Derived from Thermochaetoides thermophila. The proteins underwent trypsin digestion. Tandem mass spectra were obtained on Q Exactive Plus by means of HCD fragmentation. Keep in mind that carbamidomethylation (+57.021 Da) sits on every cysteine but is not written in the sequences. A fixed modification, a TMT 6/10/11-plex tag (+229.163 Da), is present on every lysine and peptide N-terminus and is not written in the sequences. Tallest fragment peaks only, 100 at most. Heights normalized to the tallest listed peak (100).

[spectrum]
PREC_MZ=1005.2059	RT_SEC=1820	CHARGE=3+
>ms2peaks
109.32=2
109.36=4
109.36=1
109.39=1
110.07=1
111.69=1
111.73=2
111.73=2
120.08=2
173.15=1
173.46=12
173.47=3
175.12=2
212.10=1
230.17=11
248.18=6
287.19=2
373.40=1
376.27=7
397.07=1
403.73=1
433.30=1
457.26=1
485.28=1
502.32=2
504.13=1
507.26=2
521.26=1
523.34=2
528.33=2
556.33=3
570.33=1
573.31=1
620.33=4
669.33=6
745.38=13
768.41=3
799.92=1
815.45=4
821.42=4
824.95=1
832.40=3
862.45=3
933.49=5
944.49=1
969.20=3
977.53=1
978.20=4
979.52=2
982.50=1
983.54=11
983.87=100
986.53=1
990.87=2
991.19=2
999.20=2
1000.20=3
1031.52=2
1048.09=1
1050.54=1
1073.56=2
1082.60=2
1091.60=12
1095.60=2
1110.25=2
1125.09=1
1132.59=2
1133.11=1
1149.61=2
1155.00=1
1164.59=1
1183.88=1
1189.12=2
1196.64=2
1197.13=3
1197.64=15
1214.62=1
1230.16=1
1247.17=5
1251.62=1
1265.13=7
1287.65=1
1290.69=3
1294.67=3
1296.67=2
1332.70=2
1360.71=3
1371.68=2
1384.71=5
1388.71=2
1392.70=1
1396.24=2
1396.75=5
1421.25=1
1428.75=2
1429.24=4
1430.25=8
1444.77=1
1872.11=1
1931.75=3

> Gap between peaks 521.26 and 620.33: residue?
The observed gap, 99.07, agrees with the residue mass of valine (V), 99.07.

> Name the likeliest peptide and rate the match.
1. GM[Oxidation]SVPDSASLLLGRPLTEEEYFK, probability 99%

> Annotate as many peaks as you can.
376.27: y1 +K; 523.34: y2 +F; 815.45: y4 +EY; 944.49: y5 +E; 1287.65: y8 +LTE; 1384.71: y9 +P; 1048.09: y16^2; 1091.60: y17^2 +S; 1197.64: y19^2 +PD; 1247.17: y20^2 +V; 1290.69: y21^2 +S; 287.19: b1 +G; 521.26: b3 +M[Oxidation]S; 620.33: b4 +V; 832.40: b6 +PD; 1164.59: b20^2; 1082.60: y17-H2O^2; 1189.12: y19-NH3^2; 457.26: b3-CH4SO; 556.33: b4-CH4SO; 768.41: b6-CH4SO; 983.87: p-CH4SO^3; 999.20: p-H2O^3; 120.08: immonium F; 230.17: intact tag